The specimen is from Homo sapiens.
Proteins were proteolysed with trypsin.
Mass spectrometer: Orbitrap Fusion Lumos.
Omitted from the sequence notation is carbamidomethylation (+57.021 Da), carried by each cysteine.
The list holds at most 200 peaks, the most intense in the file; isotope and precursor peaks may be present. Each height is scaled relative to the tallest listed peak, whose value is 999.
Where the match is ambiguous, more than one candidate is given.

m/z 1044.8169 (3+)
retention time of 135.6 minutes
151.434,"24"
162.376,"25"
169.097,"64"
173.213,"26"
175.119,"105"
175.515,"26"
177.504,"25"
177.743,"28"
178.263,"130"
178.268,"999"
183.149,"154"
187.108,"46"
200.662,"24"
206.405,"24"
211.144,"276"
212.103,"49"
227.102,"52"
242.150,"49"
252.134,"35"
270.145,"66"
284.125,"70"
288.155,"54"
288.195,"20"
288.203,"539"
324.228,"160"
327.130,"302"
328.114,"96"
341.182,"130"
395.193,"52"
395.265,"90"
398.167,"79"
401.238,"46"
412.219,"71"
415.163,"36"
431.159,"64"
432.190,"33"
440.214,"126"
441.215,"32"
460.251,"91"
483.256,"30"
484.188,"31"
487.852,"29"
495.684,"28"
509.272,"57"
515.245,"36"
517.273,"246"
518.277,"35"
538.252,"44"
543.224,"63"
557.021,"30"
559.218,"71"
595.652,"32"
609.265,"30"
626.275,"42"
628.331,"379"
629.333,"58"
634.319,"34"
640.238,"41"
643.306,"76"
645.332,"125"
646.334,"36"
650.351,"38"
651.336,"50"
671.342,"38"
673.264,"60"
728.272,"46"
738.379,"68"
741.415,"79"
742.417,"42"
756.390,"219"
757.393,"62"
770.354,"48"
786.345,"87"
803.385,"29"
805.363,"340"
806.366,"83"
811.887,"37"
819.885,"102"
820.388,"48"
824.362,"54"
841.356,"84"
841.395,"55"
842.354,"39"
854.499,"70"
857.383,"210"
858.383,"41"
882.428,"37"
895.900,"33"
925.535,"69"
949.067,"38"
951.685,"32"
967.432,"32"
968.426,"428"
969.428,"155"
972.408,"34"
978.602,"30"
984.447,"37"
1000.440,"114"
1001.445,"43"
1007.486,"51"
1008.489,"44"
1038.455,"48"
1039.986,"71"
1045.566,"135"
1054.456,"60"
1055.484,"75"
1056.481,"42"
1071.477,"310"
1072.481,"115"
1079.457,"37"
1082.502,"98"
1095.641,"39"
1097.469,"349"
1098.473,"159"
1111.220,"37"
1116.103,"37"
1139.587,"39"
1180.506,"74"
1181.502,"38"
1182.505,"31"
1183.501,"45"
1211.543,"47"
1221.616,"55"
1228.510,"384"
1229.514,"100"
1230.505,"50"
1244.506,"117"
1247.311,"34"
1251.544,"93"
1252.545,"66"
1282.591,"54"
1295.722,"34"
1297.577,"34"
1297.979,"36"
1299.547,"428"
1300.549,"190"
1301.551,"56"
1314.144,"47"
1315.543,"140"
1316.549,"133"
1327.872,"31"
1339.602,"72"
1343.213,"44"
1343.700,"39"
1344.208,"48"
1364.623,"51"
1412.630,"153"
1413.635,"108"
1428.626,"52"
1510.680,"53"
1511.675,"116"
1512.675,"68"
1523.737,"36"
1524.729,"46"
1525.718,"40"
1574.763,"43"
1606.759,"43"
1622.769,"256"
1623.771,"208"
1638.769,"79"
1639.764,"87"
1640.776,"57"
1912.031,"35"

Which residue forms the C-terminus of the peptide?
Arginine (R).

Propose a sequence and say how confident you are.
#1 DVPEGM(ox)QNLAPNDLPLLAMEYCQGGDLR, 98%

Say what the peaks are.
{"175.119": "y1", "187.108": "a2", "284.125": "internal PEG", "288.203": "y2", "324.228": "internal LPL", "327.130": "internal PND", "395.265": "internal PLLA", "398.167": "internal APND", "431.159": "internal PEGM(ox)", "440.214": "internal PNDL", "441.215": "internal PNDL M+1", "460.251": "y4", "517.273": "y5", "518.277": "y5 M+1", "559.218": "internal PEGM(ox)Q", "645.332": "y6", "646.334": "y6 M+1", "650.351": "internal PNDLPL", "673.264": "internal PEGM(ox)QN", "805.363": "y7", "806.366": "y7 M+1", "811.887": "y14 2+", "968.426": "y8", "969.428": "y8 M+1", "1000.440": "b9", "1001.445": "b9 M+1", "1007.486": "b10-CH4SO", "1008.489": "b10-CH4SO M+1", "1054.456": "b10-NH3", "1071.477": "b10", "1072.481": "b10 M+1", "1079.457": "y9-H2O", "1097.469": "y9", "1098.473": "y9 M+1", "1228.510": "y10", "1229.514": "y10 M+1", "1299.547": "y11", "1300.549": "y11 M+1", "1301.551": "y11 M+2", "1412.630": "y12", "1413.635": "y12 M+1", "1510.680": "b14", "1622.769": "y14", "1623.771": "y14 M+1"}